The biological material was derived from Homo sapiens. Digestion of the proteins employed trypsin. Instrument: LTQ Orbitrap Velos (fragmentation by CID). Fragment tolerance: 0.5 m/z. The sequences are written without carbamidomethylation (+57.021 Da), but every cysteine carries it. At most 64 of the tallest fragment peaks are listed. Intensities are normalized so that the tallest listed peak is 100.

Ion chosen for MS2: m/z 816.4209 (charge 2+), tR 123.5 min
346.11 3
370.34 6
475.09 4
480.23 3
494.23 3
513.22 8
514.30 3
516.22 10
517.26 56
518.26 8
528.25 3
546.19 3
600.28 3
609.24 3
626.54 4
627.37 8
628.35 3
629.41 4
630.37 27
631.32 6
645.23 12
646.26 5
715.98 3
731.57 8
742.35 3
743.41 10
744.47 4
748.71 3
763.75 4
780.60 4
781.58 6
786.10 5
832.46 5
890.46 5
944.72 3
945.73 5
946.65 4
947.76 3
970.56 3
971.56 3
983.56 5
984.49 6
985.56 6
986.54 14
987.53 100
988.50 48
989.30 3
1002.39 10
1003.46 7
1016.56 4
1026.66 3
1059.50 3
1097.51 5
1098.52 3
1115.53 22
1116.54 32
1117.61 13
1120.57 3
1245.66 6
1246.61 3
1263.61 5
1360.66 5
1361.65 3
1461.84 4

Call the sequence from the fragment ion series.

Neutral mass 1630.827 Da (precursor m/z 816.4209, 2+).

y series, reading in from the C-terminus, initial value water plus a proton (19.018):
y 370.34: +351.32 = an open gap
y 517.26: +146.92 = F
y 630.37: +113.11 = L/I
y 743.41: +113.04 = L/I
y 890.46: +147.05 = F
y 987.53: +97.07 = P
y 1116.54: +129.01 = E
y 1245.66: +129.12 = E
y 1360.66: +115.00 = D
y 1461.84: +101.18 = T
Step from the last y ion to MH+: 169.99 = a mass that would fit A + V, or G + L/I

b fragments, read from the N-terminus, starting with one proton (1.007):
b 516.22: +515.21 = an open gap
b 645.23: +129.01 = E
b 742.35: +97.12 = P
b 1002.39: +260.04 = a mass that would fit E + M, or F + L/I, or L/I + M(+15.99), or P + Y
b 1115.53: +113.14 = L/I

Partial sequence: {169.99}TDEEPFLLF{351.32}. Any L could be I.

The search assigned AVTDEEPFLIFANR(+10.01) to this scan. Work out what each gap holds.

AV weighs 170.106, for the gap of 169.99.
ANR(+10.01) weighs 351.189, for the gap of 351.32.
Whole peptide: calculated 1630.823 Da, measured 1630.827.

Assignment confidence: 99%
Fragment assignments: 370.34 (y3), 517.26 (y4), 630.37 (y5), 743.41 (y6), 890.46 (y7), 987.53 (y8), 494.23 (y8++), 1116.54 (y9), 1245.66 (y10), 1360.66 (y11), 1461.84 (y12), 516.22 (b5), 645.23 (b6), 742.35 (b7), 1002.39 (b9), 1115.53 (b10), 970.56 (y8-NH3), 627.37 (b6-H2O), 984.49 (b9-H2O), 1097.51 (b10-H2O), 518.26 (y4 isotope), 628.35 (b6-H2O isotope), 631.32 (y5 isotope), 646.26 (b6 isotope), 744.47 (y6 isotope), 988.50 (y8 isotope), 1003.46 (b9 isotope), 1117.61 (y9 isotope), 1246.61 (y10 isotope), 1361.65 (y11 isotope)